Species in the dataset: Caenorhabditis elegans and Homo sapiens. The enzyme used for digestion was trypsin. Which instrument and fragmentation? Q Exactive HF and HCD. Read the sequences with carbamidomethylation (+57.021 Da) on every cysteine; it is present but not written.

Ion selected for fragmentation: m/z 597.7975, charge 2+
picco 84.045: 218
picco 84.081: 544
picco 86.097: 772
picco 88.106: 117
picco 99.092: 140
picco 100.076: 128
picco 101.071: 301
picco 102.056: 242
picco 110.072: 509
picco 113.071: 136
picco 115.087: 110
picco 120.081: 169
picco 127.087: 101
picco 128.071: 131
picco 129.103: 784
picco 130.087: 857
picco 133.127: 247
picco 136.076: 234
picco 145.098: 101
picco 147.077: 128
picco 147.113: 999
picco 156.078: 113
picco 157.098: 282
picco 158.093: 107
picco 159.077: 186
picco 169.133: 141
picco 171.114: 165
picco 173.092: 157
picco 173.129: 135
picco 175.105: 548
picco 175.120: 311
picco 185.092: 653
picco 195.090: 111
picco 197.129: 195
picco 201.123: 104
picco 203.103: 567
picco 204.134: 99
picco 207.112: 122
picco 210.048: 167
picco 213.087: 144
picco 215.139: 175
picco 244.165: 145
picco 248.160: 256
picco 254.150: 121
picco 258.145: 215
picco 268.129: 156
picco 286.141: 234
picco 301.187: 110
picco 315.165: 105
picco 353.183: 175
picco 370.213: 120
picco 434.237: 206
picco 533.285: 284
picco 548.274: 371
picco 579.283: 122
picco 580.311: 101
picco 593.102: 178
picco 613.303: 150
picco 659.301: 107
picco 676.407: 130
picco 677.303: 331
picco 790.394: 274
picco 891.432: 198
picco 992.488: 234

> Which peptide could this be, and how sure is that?
TTTTLEGNETK
Confidence in the match: 99%
Other contenders: n/a

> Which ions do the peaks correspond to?
y1 (147.113) | y1-NH3 (130.087) | y1-H2O (129.103) | L/I immonium (86.097) | b2-H2O (185.092) | b2 (203.103) | a2 (175.105) | K-NH3 immonium (84.081) | y6 (677.303) | y7 (790.394) | y2 (248.160) | E immonium (102.056) | y9 (992.488) | b3-H2O (286.141) | E-H2O immonium (84.045) | int(TL-H2O) (197.129) | int(TL) (215.139) | y6-H2O (659.301)

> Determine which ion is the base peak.
mz=147.113; ion=y1; description=the last residue (K), charge 1+

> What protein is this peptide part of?
Spectrin beta chain (sma-1, G5EFW3, Caenorhabditis elegans), residues 995 to 1005.

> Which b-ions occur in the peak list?
b2.

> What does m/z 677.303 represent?
The identity of the m/z 677.303 peak is y6: the last 6 residues (EGNETK), charge 1+.